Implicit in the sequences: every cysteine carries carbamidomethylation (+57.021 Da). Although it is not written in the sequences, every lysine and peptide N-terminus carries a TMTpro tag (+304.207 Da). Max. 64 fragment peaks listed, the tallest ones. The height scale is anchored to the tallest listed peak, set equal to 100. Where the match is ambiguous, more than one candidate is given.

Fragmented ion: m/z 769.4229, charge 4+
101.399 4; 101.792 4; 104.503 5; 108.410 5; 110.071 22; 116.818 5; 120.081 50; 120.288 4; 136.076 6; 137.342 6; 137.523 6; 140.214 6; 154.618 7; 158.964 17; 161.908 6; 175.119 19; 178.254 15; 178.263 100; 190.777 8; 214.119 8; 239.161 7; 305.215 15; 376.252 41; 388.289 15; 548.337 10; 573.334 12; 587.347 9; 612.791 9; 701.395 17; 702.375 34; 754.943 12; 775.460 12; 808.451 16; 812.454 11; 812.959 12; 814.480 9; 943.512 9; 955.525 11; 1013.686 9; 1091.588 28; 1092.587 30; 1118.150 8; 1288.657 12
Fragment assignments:
| m/z | ion |
|---|---|
| 175.12 | y1 |
| 573.33 | y5 |
| 701.40 | y6 |
| 814.48 | y7 |
| 1091.59 | y10 |
| 376.25 | b1 |
| 587.35 | b3 |
| 702.38 | b4 |
| 754.94 | b8++ |
| 812.45 | b9++ |
| 214.12 | internal VGG |
| 775.46 | internal NLKD |
| 120.08 | imm. F |
| 136.08 | imm. Y |
| 305.22 | cleaved tag |
| 812.96 | b9++ isotope |
| 1092.59 | y10 isotope |
Leading candidate: APNDFNLKDFNVGGYIQAVLDR [90%]
PTMs: only the fixed ones
Molecular formula: C127[13C]14H218N32[15N]4O40
Monoisotopic mass: 3073.6482 Da
Mass error: +4.6 ppm
Bond coverage: 10 of 21

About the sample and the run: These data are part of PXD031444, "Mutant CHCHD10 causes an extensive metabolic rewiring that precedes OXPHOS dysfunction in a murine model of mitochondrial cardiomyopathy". Derived from Mus musculus. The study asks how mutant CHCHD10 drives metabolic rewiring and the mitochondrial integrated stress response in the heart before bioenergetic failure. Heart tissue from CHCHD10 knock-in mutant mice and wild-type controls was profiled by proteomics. The sample: material: heart. Protease used: trypsin. Spectra were recorded on Orbitrap Fusion Lumos using HCD fragmentation.